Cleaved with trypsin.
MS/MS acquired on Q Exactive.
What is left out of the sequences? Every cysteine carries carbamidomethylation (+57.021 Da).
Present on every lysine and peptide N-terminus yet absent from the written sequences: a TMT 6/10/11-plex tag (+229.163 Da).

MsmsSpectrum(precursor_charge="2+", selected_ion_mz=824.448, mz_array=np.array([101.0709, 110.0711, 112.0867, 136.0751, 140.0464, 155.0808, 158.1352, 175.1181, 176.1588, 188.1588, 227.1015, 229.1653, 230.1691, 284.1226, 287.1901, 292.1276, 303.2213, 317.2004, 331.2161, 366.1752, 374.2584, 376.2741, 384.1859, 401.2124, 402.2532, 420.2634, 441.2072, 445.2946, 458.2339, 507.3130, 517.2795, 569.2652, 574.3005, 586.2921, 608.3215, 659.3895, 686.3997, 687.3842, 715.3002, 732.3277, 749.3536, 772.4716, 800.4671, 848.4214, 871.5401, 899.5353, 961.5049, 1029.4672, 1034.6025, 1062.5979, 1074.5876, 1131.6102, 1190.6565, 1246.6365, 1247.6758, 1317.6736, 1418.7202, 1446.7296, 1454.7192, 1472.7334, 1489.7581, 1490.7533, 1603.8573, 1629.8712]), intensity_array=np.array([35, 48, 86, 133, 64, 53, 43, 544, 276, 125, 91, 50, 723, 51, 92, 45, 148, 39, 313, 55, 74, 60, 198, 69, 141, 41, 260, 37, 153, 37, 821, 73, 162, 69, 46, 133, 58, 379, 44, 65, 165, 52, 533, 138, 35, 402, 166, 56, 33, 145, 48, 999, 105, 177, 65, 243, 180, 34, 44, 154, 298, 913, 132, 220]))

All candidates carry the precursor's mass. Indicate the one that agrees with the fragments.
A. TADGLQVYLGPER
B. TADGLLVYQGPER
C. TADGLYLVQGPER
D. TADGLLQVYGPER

The answer is B.

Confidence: 0.99
Labelled peaks: y1 (175.1181), y3 (401.2124), y4 (458.2339), y5 (586.2921), y6 (749.3536), y7 (848.4214), y8 (961.5049), y9 (1074.5876), y10 (1131.6102), y11 (1246.6365), y12 (1317.6736), b1 (331.2161), b2 (402.2532), b3 (517.2795), b4 (574.3005), b5 (687.3842), b6 (800.4671), b7 (899.5353), b8 (1062.5979), b9 (1190.6565), b10 (1247.6758), y3-NH3 (384.1859), y4-NH3 (441.2072), y5-NH3 (569.2652), y6-NH3 (732.3277), y6-H2O++ (366.1752), a1 (303.2213), a2 (374.2584), a5 (659.3895), a6 (772.4716), a7 (871.5401), a8 (1034.6025), internal GP (155.0808), internal PE (227.1015), internal GPE (284.1226), internal YQ (292.1276), imm Q (101.0709), imm R-NH3 (112.0867), imm Y (136.0751), whole tag (230.1691)